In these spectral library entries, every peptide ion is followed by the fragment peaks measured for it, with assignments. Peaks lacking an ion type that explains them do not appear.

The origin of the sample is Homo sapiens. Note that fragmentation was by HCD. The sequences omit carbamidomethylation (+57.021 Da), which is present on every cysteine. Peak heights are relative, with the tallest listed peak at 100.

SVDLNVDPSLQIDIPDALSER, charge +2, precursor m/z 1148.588
159.113: 13 [a2]; 175.119: 11 [y1]; 187.108: 14 [b2]; 201.123: 11 [SL internal]; 214.119: 10 [NV internal]; 228.134: 5 [LN internal];
229.118: 6 [DL internal]; 242.150: 4 [LQ internal]; 302.134: 47 [b3]; 329.146: 12 [NVD internal]; 343.162: 20 [DLN internal]; 387.223: 8 [a4];
391.194: 10 [y3]; 397.207: 5 [b4-H2O]; 415.218: 11 [b4]; 426.234: 9 [PSLQ internal]; 442.230: 9 [VDLN internal]; 484.241: 7 [PDALS internal];
504.278: 7 [y4]; 511.252: 8 [b5-H2O]; 512.233: 9 [b5-NH3]; 529.261: 11 [b5]; 539.319: 6 [PSLQI internal]; 575.315: 33 [y5];
610.324: 6 [b6-H2O]; 611.304: 5 [b6-NH3]; 628.328: 13 [b6]; 654.344: 10 [PSLQID internal]; 770.376: 5 [y7-NH3]; 787.394: 59 [y7];
882.465: 5 [y8-H2O]; 900.478: 40 [y8]; 1015.503: 25 [y9]; 1128.589: 22 [y10]; 1256.646: 19 [y11]; 1369.742: 6 [y12];
1370.738: 7 [y12 M+1]; 1553.816: 100 [y14]; 1668.839: 36 [y15]
Probability: 99%

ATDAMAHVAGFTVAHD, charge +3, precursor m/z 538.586
110.072: 82 [immonium H]; 120.082: 9 [immonium F]; 145.098: 62 [a2]; 155.082: 19 [b2-H2O]; 173.093: 41 [b2]; 181.110: 10 [AH-CO internal];
187.073: 6 [DA internal]; 199.073: 5 [TD-H2O internal]; 209.105: 38 [AH internal]; 209.139: 10 [HV-CO internal]; 217.083: 16 [TD internal]; 237.136: 11 [HV internal];
253.095: 14 [y2-H2O]; 270.110: 21 [b3-H2O]; 271.105: 100 [y2]; 288.119: 18 [b3]; 308.173: 16 [AHV internal]; 318.114: 14 [DAM internal];
340.145: 13 [MAH internal]; 342.143: 49 [y3]; 389.151: 6 [DAMA internal]; 411.182: 9 [AMAH internal]; 441.212: 14 [y4]; 542.260: 18 [y5];
562.781: 20 [y11++]; 628.300: 15 [y12++]; 654.814: 8 [y13-H2O++]; 663.820: 35 [y13++]; 689.325: 5 [y6]; 698.301: 5 [b7];
721.333: 57 [y14++]; 746.351: 32 [y7]; 771.858: 14 [y15++]; 797.367: 6 [b8]; 817.388: 69 [y8]; 916.457: 34 [y9];
1053.516: 18 [y10]; 1124.554: 7 [y11]
Probability: 99%